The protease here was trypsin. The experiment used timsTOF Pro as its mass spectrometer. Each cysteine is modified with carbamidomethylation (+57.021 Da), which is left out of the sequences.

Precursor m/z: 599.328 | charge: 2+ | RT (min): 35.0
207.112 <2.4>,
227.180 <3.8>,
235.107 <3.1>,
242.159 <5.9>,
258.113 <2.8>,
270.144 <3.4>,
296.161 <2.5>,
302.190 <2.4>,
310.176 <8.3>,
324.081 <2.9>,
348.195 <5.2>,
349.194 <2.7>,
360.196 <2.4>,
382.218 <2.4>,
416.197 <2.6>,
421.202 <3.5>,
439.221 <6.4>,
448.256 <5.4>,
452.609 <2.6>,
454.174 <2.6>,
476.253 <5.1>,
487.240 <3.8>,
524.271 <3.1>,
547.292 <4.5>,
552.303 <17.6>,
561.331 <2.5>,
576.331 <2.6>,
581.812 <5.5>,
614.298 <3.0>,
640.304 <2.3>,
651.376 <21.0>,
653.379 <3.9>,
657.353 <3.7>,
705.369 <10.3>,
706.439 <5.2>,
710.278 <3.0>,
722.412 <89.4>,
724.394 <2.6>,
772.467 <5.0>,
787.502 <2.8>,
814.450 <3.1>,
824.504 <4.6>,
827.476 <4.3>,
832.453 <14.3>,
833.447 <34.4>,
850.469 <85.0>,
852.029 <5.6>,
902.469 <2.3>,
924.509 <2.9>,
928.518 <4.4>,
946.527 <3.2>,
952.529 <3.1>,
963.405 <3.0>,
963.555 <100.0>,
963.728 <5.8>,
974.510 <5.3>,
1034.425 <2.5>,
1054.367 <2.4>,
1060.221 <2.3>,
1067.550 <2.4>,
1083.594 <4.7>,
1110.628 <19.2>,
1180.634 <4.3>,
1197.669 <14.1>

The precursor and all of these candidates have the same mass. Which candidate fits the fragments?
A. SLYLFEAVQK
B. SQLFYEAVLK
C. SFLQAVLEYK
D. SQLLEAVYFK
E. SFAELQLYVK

Choice C, SFLQAVLEYK. Matched b and y ions by option: 1 for A, 3 for B, 12 for C, 1 for D and 3 for E.

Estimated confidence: 99%
Marked peaks: 207.112 [a2] | 235.107 [b2] | 310.176 [y2] | 348.195 [b3] | 439.221 [y3] | 448.256 [a4] | 476.253 [b4] | 547.292 [b5] | 552.303 [y4] | 651.376 [y5] | 722.412 [y6] | 832.453 [y7-H2O] | 833.447 [y7-NH3] | 850.469 [y7] | 946.527 [y8-NH3] | 963.555 [y8] | 1110.628 [y9]